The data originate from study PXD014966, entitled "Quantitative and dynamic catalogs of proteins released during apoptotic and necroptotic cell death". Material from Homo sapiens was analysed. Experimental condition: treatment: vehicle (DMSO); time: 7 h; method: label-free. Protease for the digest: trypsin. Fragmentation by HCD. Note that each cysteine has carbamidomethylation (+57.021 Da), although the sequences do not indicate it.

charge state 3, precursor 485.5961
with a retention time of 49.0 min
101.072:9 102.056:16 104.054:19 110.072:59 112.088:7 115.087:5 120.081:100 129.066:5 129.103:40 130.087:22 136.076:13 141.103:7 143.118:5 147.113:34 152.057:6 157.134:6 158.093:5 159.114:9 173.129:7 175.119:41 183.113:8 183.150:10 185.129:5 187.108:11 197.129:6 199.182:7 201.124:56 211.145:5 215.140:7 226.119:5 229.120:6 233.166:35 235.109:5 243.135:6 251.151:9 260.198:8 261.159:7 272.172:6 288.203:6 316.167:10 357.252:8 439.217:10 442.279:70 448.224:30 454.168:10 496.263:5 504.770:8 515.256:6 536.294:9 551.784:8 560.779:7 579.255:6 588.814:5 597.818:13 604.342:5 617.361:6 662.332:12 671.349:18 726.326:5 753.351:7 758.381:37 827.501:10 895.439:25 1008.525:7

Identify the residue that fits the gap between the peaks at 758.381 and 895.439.
Here the gap is 137.058, a match for histidine (H) with its residue mass of 137.059.

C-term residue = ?
R (arginine).

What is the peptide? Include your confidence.
IFSVIHSNDPVAR (99%)

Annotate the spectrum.
imm F 120.08
y4 442.28
imm H 110.07
y1 175.12
y7 758.38
a2 233.17
y8^2 448.22
y8 895.44
y6 671.35
y11^2 597.82
int SV 187.11
y8-H2O^2 439.22
int HSND 454.17
int IH 251.15
int SV-CO 159.11
y9^2 504.77
imm R-NH3 112.09
y9 1008.53
b2 261.16
int PV 197.13
y11-H2O^2 588.81
y1-NH3 158.09
int FS 235.11

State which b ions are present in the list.
b2.

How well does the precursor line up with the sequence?
Taking 485.5965 as the calculated m/z, the error equals -0.9 ppm.

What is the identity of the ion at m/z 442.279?
The annotation at m/z 442.279 is y4, which stands for the last 4 residues (PVAR), charge 1+.

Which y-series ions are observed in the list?
y1, y4, y6, y7, y8, y9 and y11.